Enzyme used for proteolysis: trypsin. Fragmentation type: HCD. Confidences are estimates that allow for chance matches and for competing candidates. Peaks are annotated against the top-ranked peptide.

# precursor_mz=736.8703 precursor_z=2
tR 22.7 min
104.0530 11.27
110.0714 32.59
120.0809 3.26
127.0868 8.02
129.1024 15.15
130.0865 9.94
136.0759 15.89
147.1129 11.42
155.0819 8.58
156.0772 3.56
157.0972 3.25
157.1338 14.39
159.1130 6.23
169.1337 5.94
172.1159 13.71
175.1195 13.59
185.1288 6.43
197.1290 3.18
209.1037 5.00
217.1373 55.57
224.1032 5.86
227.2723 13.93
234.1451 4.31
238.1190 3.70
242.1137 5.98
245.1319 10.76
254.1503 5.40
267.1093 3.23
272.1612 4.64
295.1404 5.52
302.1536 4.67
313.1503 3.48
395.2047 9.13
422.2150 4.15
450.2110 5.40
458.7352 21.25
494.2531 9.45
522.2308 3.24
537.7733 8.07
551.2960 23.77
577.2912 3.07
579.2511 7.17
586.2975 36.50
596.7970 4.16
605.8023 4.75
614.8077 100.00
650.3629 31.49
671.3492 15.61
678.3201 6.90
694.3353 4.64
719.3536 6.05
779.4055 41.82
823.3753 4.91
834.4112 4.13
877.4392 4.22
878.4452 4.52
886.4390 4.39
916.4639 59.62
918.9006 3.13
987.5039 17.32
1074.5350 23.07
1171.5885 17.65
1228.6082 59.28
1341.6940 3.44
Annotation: 175.1195: y1; 395.2047: y3; 551.2960: y5; 650.3629: y6; 779.4055: y7; 916.4639: y8; 458.7352: y8^2; 987.5039: y9; 494.2531: y9^2; 1074.5350: y10; 537.7733: y10^2; 1171.5885: y11; 586.2975: y11^2; 1228.6082: y12; 614.8077: y12^2; 1341.6940: y13; 671.3492: y13^2; 245.1319: b2; 302.1536: b3; 694.3353: b7; 823.3753: b8; 577.2912: y11-H2O^2; 605.8023: y12-H2O^2; 217.1373: a2; 127.0868: GP-CO internal; 129.1024: VG-CO internal; 155.0819: GP internal; 157.0972: VG internal; 209.1037: AH internal; 224.1032: GPS-H2O internal; 242.1137: GPS internal; 267.1093: HE internal; 313.1503: GPSA internal; 522.2308: PSAHE internal; 104.0530: imm M; 110.0714: imm H; 136.0759: imm Y
Candidate peptides:
* MIGPSAHEVGVGYR: 99%
Theoretical neutral mass: 1471.7242 Da | Share of listed intensity explained: 80% | Cleavage: one end was not made by the enzyme | Stretches of unproven order: G10-V11, G12-Y13